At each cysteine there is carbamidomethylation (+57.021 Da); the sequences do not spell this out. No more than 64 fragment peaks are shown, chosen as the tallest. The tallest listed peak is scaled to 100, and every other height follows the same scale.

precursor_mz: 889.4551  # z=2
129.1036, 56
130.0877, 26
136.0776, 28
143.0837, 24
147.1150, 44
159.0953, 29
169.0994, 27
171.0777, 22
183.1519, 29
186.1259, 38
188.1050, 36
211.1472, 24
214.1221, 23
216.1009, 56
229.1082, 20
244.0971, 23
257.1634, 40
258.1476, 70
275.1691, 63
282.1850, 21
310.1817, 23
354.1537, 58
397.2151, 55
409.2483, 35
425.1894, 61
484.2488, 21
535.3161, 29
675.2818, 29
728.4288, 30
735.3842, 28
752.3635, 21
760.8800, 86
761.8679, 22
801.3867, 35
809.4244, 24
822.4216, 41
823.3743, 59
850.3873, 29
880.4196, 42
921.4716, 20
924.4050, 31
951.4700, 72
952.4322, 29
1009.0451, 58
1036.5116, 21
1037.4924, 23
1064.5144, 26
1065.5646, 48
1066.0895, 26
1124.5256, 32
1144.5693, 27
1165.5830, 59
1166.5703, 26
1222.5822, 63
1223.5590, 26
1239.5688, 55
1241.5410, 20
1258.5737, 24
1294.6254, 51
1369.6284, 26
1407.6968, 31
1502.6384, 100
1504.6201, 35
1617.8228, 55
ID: CPLLETLTDAEMEKK - 99%
Mods: only the fixed ones
Formula: C75H128N18O27S2
Theoretical neutral mass: 1776.8638 Da
Bond coverage: 8 of 14
Species: Homo sapiens
Observed mass: 1776.896 Da
Ion assignments: 129.1036 is y1-H2O+; 130.0877 is y1-NH3+; 147.1150 is y1+; 735.3842 is y6+; 809.4244 is y14++; 850.3873 is y7+; 880.4196 is precursor-H2O++; 1064.5144 is y9+; 1165.5830 is y10+; 1294.6254 is y11+; 1407.6968 is y12+; 1617.8228 is y14+

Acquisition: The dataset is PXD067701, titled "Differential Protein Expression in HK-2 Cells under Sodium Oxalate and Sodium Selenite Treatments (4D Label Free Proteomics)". Sample from Homo sapiens. Sample conditions: strain: HK-2; material: cells; treatment: sodium oxalate. Proteins were subjected to digestion with trypsin. Recorded with HCD fragmentation (instrument: Q Exactive).